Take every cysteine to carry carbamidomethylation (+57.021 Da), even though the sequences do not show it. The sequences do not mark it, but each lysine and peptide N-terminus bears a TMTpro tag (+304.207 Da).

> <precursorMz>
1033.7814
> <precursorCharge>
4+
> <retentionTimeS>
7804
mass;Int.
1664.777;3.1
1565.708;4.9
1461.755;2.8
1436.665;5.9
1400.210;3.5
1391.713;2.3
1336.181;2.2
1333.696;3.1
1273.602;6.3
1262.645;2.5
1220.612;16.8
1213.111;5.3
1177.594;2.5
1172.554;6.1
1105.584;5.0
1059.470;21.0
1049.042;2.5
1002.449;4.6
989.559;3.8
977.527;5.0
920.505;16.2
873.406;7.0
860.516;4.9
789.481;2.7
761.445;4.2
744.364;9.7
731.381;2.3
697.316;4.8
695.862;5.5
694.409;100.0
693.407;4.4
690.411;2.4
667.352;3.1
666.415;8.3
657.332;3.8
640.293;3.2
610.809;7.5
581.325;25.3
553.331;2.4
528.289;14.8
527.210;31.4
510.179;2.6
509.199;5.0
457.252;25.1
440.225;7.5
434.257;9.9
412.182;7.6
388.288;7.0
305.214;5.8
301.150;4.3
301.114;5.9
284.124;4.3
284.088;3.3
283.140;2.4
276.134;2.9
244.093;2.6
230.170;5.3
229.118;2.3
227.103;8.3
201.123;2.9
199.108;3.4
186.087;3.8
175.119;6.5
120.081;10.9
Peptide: EFLPEGQDIGAFVAEQKVEYTLGEESEAPGQR
Certainty: 0.99
Next best: none in contention
Modified residues: only the fixed ones
Elemental formula: C171[13C]14H285N41[15N]4O61
Calculated monoisotopic mass: 4131.0934 Da
Mass error: +0.8 ppm
Matched intensity: 87%
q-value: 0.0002
Measured neutral mass: 4131.096 Da
Marked peaks: 694.409 [b3]; 527.210 [internal PEGQD]; 581.325 [b2]; 457.252 [y4]; 1059.470 [y10]; 1220.612 [b8]; 920.505 [b5]; 528.289 [y5]; 120.081 [immonium F]; 434.257 [b1]; 744.364 [y7]; 666.415 [a3]; 227.103 [internal PE]; 412.182 [internal PEGQ]; 440.225 [y4-NH3]; 873.406 [y8]; 175.119 [y1]; 1273.602 [y12]; 1172.554 [y11]; 301.114 [internal GQD]; 1436.665 [y13]; 305.214 [tag ion]; 1213.111 [y19++]; 1105.584 [b7]; 977.527 [b6]; 1565.708 [y14]; 1002.449 [y9]; 284.124 [internal PEG]; 761.445 [internal AEQK]; 186.087 [internal GQ]; 657.332 [y6]; 1400.210 [y23++]; 199.108 [internal PE-CO]; 640.293 [internal PEGQDI]; 1664.777 [y15]; 1333.696 [b9]; 276.134 [internal GAF]; 201.123 [internal DI-CO]; 1461.755 [b11]; 789.481 [internal EQKV]; 244.093 [internal QD]; 1177.594 [y18++]; 1049.042 [y16++]; 1262.645 [y20++]; 690.411 [internal EQK]; 553.331 [a2]; 283.140 [internal PGQ]; 229.118 [internal DI]; 1336.181 [y21++]

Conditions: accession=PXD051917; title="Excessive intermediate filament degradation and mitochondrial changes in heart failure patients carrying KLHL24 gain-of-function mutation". organism=Homo sapiens. The peptides come from proteins digested with trypsin. How were the spectra acquired? On Orbitrap Exploris 480, using HCD.